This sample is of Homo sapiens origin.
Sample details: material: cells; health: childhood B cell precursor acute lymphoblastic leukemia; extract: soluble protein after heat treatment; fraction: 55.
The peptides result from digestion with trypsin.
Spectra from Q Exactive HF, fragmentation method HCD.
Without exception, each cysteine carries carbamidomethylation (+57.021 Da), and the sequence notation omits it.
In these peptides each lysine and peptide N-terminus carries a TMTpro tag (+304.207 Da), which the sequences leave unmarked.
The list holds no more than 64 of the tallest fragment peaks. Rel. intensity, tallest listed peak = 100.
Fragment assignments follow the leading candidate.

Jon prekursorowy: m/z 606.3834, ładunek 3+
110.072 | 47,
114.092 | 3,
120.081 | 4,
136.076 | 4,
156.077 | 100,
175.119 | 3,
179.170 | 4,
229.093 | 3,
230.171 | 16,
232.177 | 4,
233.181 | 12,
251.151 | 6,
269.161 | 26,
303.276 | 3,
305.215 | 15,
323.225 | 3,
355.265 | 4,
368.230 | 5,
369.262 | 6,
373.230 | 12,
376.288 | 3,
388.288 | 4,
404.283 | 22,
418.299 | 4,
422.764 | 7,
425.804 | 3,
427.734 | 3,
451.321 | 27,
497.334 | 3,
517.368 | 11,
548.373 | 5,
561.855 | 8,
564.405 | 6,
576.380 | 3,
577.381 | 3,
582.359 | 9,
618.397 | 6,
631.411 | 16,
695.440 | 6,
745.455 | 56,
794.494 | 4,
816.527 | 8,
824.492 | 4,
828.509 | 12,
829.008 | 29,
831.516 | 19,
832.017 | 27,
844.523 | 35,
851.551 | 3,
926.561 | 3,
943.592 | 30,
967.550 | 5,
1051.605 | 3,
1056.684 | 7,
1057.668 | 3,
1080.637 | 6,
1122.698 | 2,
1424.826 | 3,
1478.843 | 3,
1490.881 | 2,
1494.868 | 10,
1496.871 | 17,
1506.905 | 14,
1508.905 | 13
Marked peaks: 451.321 y1+ | 582.359 y2+ | 695.440 y3+ | 824.492 y4+ | 967.550 y5+ | 1080.637 y6+ | 369.262 b1++ | 425.804 b2++ | 497.334 b3++ | 1122.698 b4+ | 561.855 b4++ | 618.397 b5++ | 305.215 cleaved tag
Call: KLE[+14.0157]ELMK, probability 0.40
Measured neutral mass: 1816.128 Da